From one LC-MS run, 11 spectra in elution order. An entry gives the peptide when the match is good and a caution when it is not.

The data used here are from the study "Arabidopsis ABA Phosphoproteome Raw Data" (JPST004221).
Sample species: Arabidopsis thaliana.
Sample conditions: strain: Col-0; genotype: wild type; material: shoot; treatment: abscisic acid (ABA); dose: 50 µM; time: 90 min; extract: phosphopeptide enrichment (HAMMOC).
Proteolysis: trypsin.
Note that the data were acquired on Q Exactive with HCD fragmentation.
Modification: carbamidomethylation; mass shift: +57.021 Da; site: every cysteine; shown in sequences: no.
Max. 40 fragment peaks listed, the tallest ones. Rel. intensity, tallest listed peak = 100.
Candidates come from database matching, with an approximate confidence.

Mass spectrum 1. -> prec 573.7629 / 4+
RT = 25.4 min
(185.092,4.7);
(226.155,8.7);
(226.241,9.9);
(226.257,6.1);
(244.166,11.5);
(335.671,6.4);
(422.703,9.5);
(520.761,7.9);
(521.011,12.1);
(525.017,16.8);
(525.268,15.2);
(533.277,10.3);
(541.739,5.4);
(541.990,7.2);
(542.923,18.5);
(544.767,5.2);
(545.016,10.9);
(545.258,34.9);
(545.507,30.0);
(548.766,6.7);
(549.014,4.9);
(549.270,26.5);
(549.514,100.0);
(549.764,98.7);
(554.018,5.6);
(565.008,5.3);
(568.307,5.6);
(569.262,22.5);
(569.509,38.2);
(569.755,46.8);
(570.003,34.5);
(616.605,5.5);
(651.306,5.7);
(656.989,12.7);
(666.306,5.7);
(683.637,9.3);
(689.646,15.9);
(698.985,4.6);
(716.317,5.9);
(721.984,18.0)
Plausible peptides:
  KPSVSS[Phospho]PTREPSDSSHSMAPK, 50%
  KPSVS[Phospho]SPTREPSDSSHSMAPK, 15%
  KPS[Phospho]VSSPTREPSDSSHSMAPK, 15%
  KPSVSSPTREPS[Phospho]DSSHSMAPK, 5%
Fragment assignments, taking the likeliest candidate:
b2 226.155
y2 244.166
y6++ 335.671
y8++ 422.703
y5 533.277
y20++++ 541.739
y20++++ M+1 541.990
y15+++ 542.923
precursor-H3PO4++++ 549.270
b6-H3PO4 568.307
precursor-H2O++++ 569.262
precursor-NH3++++ 569.509
precursor-NH3++++ M+1 569.755
precursor-NH3++++ M+2 570.003
b19+++ 683.637
b13-NH3++ 716.317
y20+++ 721.984

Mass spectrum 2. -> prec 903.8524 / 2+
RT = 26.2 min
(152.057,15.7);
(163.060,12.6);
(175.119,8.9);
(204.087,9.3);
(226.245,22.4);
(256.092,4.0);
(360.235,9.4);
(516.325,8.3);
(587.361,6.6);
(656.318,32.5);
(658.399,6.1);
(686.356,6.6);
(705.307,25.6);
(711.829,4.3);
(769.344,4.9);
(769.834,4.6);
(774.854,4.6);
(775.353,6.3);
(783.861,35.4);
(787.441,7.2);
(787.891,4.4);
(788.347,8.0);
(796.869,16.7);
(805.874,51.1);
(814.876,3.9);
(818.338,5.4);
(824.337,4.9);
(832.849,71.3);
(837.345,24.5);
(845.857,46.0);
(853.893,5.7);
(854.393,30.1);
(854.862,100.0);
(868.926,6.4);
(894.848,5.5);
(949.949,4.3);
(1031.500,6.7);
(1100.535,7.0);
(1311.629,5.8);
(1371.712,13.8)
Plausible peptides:
  T[Phospho]SEPNS[Phospho]EDEAAGVGKR, 55%
  TS[Phospho]EPNS[Phospho]EDEAAGVGKR, 40%
Fragment assignments, taking the likeliest candidate:
y1 175.119
y3 360.235
y5 516.325
y6 587.361
y13-H3PO4++ 656.318
y7 658.399
y13++ 705.307
y14++ 769.834
y8 787.441
precursor-H3PO4++ 854.862
precursor-H2O++ 894.848
y11-H3PO4 1100.535
y13-H3PO4 1311.629

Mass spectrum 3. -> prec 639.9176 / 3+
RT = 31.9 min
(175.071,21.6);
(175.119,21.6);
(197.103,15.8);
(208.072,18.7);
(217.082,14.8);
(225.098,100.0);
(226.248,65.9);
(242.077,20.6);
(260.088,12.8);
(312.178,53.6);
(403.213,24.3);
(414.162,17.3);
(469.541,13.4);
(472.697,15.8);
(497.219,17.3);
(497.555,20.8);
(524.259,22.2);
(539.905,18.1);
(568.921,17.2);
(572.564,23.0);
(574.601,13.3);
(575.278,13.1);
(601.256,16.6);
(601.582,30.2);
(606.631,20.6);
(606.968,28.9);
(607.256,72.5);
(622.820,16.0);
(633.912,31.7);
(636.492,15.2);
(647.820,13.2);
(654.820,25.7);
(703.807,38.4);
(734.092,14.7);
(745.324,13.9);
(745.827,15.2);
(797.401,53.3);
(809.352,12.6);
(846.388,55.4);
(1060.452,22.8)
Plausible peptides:
  DSGAT[Phospho]PIHDGM[Oxidation]RT[Phospho]PMR, 90%
Fragment assignments:
a2 175.071
y1 175.119
b3-H2O 242.077
b3 260.088
y3 403.213
b5-H3PO4 414.162
y7++ 472.697
y14+++ 572.564
precursor-H3PO4+++ 607.256
precursor-H2O+++ 633.912
y11-H3PO4++ 654.820
y11++ 703.807
y12-H3PO4++ 745.324
y12-H3PO4++ M+1 745.827
y14-H3PO4++ 809.352

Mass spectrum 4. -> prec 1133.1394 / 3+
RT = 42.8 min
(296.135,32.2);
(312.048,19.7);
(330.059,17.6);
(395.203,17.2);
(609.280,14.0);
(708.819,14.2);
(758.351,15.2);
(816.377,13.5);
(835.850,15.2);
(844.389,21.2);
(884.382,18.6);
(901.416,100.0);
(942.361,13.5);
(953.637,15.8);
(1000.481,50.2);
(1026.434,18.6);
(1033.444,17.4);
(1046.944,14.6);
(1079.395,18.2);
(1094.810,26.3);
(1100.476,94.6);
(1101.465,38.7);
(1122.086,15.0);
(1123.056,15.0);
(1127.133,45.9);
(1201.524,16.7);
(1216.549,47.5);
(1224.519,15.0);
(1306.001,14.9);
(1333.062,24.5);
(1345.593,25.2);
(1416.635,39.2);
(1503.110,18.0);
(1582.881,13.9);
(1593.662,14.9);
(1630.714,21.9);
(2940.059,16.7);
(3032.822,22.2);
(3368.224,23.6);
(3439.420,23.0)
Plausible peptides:
  ASHVS[Phospho]TATDEGSTAENEDVAESEVGGGSSSNHAK, 60%
  ASHVST[Phospho]ATDEGSTAENEDVAESEVGGGSSSNHAK, 20%
  ASHVSTAT[Phospho]DEGSTAENEDVAESEVGGGSSSNHAK, 10%
Fragment assignments, taking the likeliest candidate:
b3 296.135
b4 395.203
y15++ 708.819
y16++ 758.351
y9 844.389
y10-NH3 884.382
y10 901.416
y11 1000.481
b10 1079.395
precursor-H3PO4+++ 1100.476
precursor-H2O+++ 1127.133
y13 1216.549
y25++ 1224.519
b26++ 1306.001
y14 1345.593
y15 1416.635
y17 1630.714

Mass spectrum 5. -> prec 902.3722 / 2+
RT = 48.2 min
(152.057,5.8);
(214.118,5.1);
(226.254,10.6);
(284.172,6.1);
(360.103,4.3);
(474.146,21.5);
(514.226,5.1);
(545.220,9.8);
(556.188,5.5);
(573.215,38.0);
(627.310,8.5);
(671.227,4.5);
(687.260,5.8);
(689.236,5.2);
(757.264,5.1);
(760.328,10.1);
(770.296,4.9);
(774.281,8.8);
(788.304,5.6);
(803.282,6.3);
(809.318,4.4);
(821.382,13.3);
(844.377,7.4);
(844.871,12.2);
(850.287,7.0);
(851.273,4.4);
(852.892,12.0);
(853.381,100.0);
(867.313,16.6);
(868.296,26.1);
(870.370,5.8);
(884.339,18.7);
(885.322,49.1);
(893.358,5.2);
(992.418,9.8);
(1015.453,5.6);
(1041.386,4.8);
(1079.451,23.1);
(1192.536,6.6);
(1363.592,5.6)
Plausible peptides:
  SVSS[Phospho]GNLSSMDM[Oxidation]VEHK, 40%
  SVS[Phospho]SGNLSSMDM[Oxidation]VEHK, 30%
  SVS[Phospho]SGNLSSM[Oxidation]DMVEHK, 15%
Fragment assignments, taking the likeliest candidate:
y2 284.172
b6-H3PO4 514.226
b7-H3PO4 627.310
y14-H3PO4++ 760.328
y14++ 809.318
precursor-H3PO4++ 853.381
precursor-CH4SO++ 870.370
precursor-H2O++ 893.358
y8 992.418
y9-CH4SO 1015.453
y9 1079.451
y10 1192.536
y12 1363.592

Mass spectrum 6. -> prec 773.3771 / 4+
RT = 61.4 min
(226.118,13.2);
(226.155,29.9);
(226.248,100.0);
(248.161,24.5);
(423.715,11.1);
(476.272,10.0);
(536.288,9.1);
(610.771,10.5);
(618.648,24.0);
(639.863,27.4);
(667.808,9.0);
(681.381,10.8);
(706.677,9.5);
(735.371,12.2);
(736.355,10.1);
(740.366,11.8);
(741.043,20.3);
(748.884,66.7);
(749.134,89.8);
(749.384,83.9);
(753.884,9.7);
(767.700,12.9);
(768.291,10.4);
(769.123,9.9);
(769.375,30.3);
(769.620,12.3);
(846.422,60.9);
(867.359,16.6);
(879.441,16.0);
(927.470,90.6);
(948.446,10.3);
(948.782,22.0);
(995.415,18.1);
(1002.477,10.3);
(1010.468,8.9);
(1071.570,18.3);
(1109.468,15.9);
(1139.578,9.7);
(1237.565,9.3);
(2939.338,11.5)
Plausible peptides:
  SRLS[Phospho]DEVQNKPPEQVTMPKPGTDVETK, 50%
  S[Phospho]RLSDEVQNKPPEQVTMPKPGTDVETK, 40%
Fragment assignments, taking the likeliest candidate:
int. KP 226.155
y2 248.161
y8++ 423.715
y4 476.272
y10++ 536.288
b10-NH3++ 610.771
y17+++ 618.648
b11++ 667.808
precursor-H3PO4++++ 748.884
precursor-H3PO4++++ M+1 749.134
precursor-H3PO4++++ M+2 749.384
b6 768.291
precursor-NH3++++ 769.123
b7-H3PO4 769.375
y8 846.422
b7 867.359
y17++ 927.470
b25+++ 948.446
b25+++ M+1 948.782
b8 995.415
b17++ 1010.468
y10 1071.570
b9 1109.468
b10-H3PO4 1139.578
b10 1237.565

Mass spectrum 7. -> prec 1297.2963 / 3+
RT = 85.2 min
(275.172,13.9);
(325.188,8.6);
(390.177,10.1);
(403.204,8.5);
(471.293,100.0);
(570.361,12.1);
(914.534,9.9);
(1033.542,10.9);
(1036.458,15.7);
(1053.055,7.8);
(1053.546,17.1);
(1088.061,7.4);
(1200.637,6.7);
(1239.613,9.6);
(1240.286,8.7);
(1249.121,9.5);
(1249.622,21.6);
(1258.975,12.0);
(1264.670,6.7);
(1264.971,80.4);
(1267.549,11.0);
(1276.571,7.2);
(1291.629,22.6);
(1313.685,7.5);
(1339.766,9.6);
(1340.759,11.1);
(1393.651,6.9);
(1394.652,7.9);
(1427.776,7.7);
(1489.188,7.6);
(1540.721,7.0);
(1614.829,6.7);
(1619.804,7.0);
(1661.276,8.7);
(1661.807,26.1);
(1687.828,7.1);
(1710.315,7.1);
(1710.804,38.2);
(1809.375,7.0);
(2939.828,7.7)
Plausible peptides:
  SSGWFGGGATEEVKPKS[Phospho]PHSVEESPQSLGSTVVPVQK, 45%
  SSGWFGGGATEEVKPKSPHSVEES[Phospho]PQSLGSTVVPVQK, 10%
Fragment assignments, taking the likeliest candidate:
y2 275.172
int. PVQ 325.188
y4 471.293
y5 570.361
y9 914.534
y20++ 1053.055
y23++ 1249.121
y23++ M+1 1249.622
b24-NH3++ 1267.549
precursor-NH3+++ 1291.629
y13 1339.766
y13 M+1 1340.759
b14 1393.651
b14 M+1 1394.652
b33-H3PO4++ 1661.276
b17-H3PO4 1687.828
b33++ 1710.315

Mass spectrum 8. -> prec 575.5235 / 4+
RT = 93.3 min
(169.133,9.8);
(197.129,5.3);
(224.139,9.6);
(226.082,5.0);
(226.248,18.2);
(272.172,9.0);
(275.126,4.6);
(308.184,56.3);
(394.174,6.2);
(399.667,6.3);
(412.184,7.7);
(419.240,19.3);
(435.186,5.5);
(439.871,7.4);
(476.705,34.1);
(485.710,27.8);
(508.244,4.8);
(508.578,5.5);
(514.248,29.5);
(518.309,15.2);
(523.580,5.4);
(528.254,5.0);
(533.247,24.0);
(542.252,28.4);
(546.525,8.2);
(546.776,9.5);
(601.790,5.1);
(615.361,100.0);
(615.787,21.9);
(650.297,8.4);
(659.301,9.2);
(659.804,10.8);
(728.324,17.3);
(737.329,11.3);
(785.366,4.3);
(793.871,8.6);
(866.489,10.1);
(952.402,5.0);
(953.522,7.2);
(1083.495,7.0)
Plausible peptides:
  HHHPSSDATLFSSS[Phospho]LPVFPR, 45%
  HHHPSSDATLFSS[Phospho]SLPVFPR, 40%
  HHHPSSDATLFS[Phospho]SSLPVFPR, 15%
Fragment assignments, taking the likeliest candidate:
int. PV-CO 169.133
int. PV 197.129
y2 272.172
b2 275.126
y5++ 308.184
b3-H2O 394.174
b7++ 399.667
b3 412.184
y3 419.240
b8++ 435.186
b12+++ 439.871
b9-H2O++ 476.705
b9++ 485.710
y4 518.309
b10-H2O++ 533.247
b10++ 542.252
y5 615.361
b11++ 615.787
b12-H2O++ 650.297
b12++ 659.301
b12++ M+1 659.804
b14-H3PO4++ 737.329
b15-H3PO4++ 793.871
b9-H2O 952.402
b10 1083.495

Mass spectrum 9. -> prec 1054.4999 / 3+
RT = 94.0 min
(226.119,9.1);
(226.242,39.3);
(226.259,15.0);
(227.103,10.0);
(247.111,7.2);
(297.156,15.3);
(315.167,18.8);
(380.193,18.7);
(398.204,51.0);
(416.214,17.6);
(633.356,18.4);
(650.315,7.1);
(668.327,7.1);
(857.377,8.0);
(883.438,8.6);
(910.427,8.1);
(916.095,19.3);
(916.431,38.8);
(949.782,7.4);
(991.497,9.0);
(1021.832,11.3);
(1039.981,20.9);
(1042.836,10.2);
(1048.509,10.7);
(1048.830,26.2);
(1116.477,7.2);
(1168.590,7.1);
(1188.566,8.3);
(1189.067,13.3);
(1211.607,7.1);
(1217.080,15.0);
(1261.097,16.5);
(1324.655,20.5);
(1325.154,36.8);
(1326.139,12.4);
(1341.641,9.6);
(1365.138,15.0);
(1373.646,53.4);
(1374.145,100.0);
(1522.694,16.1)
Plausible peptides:
  VNTTPESGPSIPQILHM[Oxidation]INGSDGS[Phospho]PSSSKK, 85%
Fragment assignments:
int. PQ 226.119
int. PE 227.103
b3-H2O 297.156
b3 315.167
b4-H2O 398.204
b4 416.214
y6 633.356
y8 857.377
y27+++ 949.782
precursor-H3PO4+++ 1021.832
y19++ 1039.981
precursor-NH3+++ 1048.830
y22++ 1188.566
y22++ M+1 1189.067
y24-H3PO4++ 1211.607
y23++ 1217.080
y26-H3PO4++ 1324.655
y26-H3PO4++ M+1 1325.154
y26-CH4SO++ 1341.641
y26-NH3++ 1365.138
y26++ 1373.646
y26++ M+1 1374.145
y29-H2O++ 1522.694

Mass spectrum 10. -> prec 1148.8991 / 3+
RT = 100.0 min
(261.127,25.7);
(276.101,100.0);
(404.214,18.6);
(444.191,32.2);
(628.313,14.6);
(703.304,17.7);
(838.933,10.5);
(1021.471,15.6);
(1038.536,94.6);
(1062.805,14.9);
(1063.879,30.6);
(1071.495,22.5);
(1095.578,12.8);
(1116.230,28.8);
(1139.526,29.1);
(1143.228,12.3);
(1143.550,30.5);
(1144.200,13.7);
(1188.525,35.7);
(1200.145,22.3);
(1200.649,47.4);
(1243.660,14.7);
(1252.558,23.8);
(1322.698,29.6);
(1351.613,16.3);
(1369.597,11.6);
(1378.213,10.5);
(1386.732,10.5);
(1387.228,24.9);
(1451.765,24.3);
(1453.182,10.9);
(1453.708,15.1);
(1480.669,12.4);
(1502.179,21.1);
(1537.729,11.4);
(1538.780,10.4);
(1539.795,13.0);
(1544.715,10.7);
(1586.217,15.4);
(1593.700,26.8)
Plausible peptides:
  S[Phospho]ASPSYQGTSPLLPGFVHSPSISGVSSHLSPQR, 30%
  SAS[Phospho]PSYQGTSPLLPGFVHSPSISGVSSHLSPQR, 20%
  SASPS[Phospho]YQGTSPLLPGFVHSPSISGVSSHLSPQR, 5%
Fragment assignments, taking the likeliest candidate:
y7-NH3++ 404.214
b7-H3PO4 703.304
y20++ 1038.536
precursor-H3PO4+++ 1116.230
precursor-NH3+++ 1143.228
y23++ 1200.145
y23++ M+1 1200.649
y24++ 1243.660
y26++ 1322.698
b13 1369.597
y27-NH3++ 1378.213
y27++ 1386.732
y27++ M+1 1387.228
y14 1451.765
y15 1538.780
y15 M+1 1539.795

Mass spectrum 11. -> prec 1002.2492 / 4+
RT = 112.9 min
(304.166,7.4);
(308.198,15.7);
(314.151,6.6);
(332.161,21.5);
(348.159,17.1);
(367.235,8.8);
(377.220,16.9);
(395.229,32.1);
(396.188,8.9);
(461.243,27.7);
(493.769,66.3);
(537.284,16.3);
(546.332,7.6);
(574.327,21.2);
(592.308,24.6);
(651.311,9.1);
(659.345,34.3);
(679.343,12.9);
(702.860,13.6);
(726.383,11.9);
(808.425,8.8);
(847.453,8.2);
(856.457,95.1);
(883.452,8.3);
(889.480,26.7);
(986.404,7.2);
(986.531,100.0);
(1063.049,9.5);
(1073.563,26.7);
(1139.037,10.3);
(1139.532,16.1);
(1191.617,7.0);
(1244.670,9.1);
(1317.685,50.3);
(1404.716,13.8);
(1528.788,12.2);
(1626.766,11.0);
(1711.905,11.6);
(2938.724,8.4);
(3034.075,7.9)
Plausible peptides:
  SIM[Oxidation]IIKPPGYQGS[Phospho]SAPASPAGSTPPLSPFSPPLSPFSGGK, 55%
  SIM[Oxidation]IIKPPGYQGSS[Phospho]APASPAGSTPPLSPFSPPLSPFSGGK, 25%
  SIM[Oxidation]IIKPPGYQGSSAPAS[Phospho]PAGSTPPLSPFSPPLSPFSGGK, 10%
Fragment assignments, taking the likeliest candidate:
int. PPL 308.198
int. SPF-H2O 314.151
int. SPF 332.161
b3 348.159
int. PPLS 395.229
b4 461.243
y10++ 493.769
y11++ 537.284
a5 546.332
b5 574.327
y6 592.308
y13++ 659.345
y7 679.343
y14++ 702.860
y17-H2O++ 847.453
y17++ 856.457
y9 889.480
y10 986.531
y22++ 1063.049
y11 1073.563
b23-H2O++ 1139.037
b23-NH3++ 1139.532
b11 1244.670
y13 1317.685
y14 1404.716
b15-H3PO4 1528.788
b15 1626.766
y17 1711.905